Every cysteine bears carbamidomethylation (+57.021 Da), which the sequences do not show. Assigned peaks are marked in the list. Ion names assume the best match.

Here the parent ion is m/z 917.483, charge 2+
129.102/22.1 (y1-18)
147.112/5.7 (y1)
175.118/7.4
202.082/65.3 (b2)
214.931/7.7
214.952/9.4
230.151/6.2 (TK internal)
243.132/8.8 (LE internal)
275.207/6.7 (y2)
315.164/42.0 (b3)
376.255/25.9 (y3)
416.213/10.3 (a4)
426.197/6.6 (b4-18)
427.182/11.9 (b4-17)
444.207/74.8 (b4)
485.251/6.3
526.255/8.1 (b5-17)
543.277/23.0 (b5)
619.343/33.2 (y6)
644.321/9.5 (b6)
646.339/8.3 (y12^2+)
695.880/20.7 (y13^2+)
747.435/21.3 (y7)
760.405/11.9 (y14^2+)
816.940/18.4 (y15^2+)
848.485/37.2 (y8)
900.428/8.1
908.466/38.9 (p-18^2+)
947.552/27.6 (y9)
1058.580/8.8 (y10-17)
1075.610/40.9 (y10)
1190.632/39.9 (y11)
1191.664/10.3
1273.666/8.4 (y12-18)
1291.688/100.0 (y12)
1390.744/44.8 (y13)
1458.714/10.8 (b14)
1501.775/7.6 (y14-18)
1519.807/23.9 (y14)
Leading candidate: SNLEVTDQVTKGGETKK - 99%
Modifications: none
Elemental formula: C76H132N22O30
Monoisotopic mass: 1832.9480 Da
Matched intensity: 94%
Bonds covered: 13 of 16
From protein: Apolipophorins (100120378, A0A7M7G5E8)
Residues: 1571-1587
Organism: Nasonia vitripennis
Measured neutral mass: 1832.951 Da
Order taken from the database: S1-N2, G12-E14

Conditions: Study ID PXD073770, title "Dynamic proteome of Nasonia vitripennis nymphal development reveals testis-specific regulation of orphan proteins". Sample origin: Nasonia vitripennis. Protein digestion was performed with trypsin. Spectrometer: Q Exactive HF.